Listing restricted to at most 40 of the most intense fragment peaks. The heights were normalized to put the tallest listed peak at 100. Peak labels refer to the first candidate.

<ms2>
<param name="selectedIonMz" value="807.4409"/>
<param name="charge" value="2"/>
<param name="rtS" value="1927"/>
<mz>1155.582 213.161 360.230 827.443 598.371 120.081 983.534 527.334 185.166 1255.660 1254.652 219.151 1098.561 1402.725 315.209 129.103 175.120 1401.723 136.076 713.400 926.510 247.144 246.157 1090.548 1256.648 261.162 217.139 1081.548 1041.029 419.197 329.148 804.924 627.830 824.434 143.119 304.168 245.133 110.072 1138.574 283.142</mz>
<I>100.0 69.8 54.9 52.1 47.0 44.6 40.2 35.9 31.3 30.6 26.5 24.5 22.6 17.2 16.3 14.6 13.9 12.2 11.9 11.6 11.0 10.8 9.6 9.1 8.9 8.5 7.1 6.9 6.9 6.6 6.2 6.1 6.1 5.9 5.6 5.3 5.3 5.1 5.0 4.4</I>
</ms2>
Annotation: F immonium (120.081), y1+ (175.120), a2+ (185.166), b2+ (213.161), int. FV-CO (219.151), y2+ (246.157), int. FV (247.144), int. LF (261.162), int. FVG (304.168), int. VND (329.148), b3+ (360.230), int. FVGD (419.197), y5+ (527.334), y6+ (598.371), y13++ (627.830), y7+ (713.400), y8+ (827.443), y9+ (926.510), y10+ (983.534), y11+ (1098.561), y12+ (1155.582), y13+ (1254.652), y13+ iso1 (1255.660), y14+ (1401.723), y14+ iso1 (1402.725)
Peptide call: VLFVGDGVNDAPALAR - 99%
Molecular formula: C72H116N20O22 | Monoisotopic mass: 1612.8573 Da | Precursor error: +6.2 ppm | Bonds covered: 12 of 15 | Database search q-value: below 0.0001 | Measured neutral mass: 1612.867 Da

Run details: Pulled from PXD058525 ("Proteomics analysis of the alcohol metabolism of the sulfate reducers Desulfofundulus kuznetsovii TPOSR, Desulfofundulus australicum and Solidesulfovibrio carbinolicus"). Conditions of this sample: material: cells; genotype: wild type; treatment: electron donor: methanol; dose: 20 mM; medium: sulfate basal medium with cobalt and vitamin B12; time: mid-exponential phase. The proteins had been digested by trypsin. Acquired on Orbitrap Exploris 480 with HCD.